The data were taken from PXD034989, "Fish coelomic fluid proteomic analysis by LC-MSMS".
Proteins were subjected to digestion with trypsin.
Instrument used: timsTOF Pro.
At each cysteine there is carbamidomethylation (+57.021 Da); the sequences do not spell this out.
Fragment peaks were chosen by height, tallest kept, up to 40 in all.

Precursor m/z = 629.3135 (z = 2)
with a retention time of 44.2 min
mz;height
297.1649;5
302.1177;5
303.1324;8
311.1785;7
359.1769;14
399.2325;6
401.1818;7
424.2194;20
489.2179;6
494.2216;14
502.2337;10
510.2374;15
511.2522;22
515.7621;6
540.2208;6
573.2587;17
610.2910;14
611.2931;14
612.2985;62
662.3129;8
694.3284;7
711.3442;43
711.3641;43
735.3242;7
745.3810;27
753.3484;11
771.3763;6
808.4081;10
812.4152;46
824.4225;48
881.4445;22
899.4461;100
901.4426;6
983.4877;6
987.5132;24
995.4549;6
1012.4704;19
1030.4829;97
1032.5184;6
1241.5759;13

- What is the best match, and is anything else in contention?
  NLMSTVTSNYK
How sure: very high, 99%

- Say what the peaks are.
  303.1324 = internal TSN; 359.1769 = b3; 424.2194 = y3; 494.2216 = y4-NH3; 511.2522 = y4; 612.2985 = y5; 711.3641 = y6; 812.4152 = y7; 881.4445 = y8-H2O; 899.4461 = y8; 1012.4704 = y9-H2O; 1030.4829 = y9